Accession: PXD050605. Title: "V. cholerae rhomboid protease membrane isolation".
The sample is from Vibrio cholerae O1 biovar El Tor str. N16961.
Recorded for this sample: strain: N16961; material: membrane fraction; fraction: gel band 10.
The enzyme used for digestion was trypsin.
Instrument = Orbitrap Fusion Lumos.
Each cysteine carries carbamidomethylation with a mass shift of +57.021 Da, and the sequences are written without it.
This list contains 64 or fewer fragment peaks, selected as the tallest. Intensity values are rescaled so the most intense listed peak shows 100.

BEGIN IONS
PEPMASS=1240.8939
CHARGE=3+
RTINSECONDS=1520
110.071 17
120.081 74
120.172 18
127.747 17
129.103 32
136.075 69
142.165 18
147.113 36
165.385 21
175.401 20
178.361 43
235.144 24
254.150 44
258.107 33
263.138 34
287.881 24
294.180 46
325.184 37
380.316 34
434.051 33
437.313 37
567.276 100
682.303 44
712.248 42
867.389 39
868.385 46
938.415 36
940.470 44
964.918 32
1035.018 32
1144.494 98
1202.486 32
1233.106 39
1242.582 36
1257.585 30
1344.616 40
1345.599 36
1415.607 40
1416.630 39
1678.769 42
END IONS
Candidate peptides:
1) M[Oxidation]SLDAFTGVDM[Oxidation]SFGPVQEVYVASLFEWDGTDFK (confidence 90%)
Modified residues: oxidation on M1 and oxidation on M11
Chemical formula: C169H242N36O55S2
Calculated mass: 3719.6688 Da
Share of listed intensity explained: 56%
Cleavages seen: 9 of 32
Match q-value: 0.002
Protein match: Outer membrane protein OmpK (VC_2305, Q9KPR1)
Organism: Vibrio cholerae
Labelled peaks: 120.081: immonium F; 129.103: y1-18; 136.075: immonium Y; 147.113: y1; 235.144: internal-VY-28; 254.150: internal-GPV; 258.107: internal-QE; 263.138: internal-VY; 294.180: y2; 325.184: internal-PVQ; 567.276: y5; 682.303: y6; 868.385: y7; 938.415: b9; 1144.494: y9; 1257.585: y10; 1344.616: y11; 1678.769: y30-17^2